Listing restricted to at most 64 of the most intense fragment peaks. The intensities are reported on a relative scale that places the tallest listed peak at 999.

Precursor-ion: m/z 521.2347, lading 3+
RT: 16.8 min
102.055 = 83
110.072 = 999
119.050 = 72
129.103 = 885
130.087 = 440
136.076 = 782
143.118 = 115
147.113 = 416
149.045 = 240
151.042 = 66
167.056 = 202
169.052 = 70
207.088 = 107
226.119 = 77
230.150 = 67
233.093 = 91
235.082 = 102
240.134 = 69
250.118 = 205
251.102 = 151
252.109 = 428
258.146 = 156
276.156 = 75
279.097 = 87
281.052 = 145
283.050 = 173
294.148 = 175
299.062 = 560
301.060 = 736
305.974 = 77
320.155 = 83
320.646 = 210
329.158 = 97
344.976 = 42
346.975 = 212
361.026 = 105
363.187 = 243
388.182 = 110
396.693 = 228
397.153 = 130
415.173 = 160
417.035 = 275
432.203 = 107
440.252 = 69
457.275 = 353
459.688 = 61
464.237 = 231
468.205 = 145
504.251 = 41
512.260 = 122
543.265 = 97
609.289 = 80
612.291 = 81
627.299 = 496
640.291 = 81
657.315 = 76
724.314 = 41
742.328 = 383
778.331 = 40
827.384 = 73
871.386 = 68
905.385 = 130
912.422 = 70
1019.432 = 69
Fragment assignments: y1+ (147.11) | y2+ (276.16) | y3+ (363.19) | y4+ (464.24) | y5+ (627.30) | y6+ (742.33) | y7+ (905.39) | y8+ (1019.43) | b2+ (252.11) | b3+ (415.17) | b4+ (543.27) | b5+ (657.32) | b5++ (329.16) | b7++ (468.21) | y1-H2O+ (129.10) | y1-NH3+ (130.09) | y2-H2O+ (258.15) | y5-H2O+ (609.29) | y6-H2O+ (724.31) | b2-NH3+ (235.08) | b5-NH3+ (640.29) | b5-H2O++ (320.16) | b5-NH3++ (320.65) | b7-NH3++ (459.69) | YD-CO internal (251.10) | YD internal (279.10) | imm(E) (102.06) | imm(H) (110.07) | imm(Y) (136.08)
Peptide call: HNYKNYDYTSEK
Chance of being right: 0.99
Mods: none
Mass error: -1.4 ppm
Share of listed intensity explained: 58%
Bonds covered: 10 of 11
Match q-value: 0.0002
Protein's organism: Clostridioides difficile
Order taken from the database: H1-N2

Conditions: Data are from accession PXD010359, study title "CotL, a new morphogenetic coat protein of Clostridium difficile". The specimen is from Clostridioides difficile 630. Sample details: strain: 630; material: spores; extract: total spore proteins, urea 8 M. Protein cleavage by trypsin. Spectra were acquired by HCD fragmentation; the instrument was Q Exactive HF.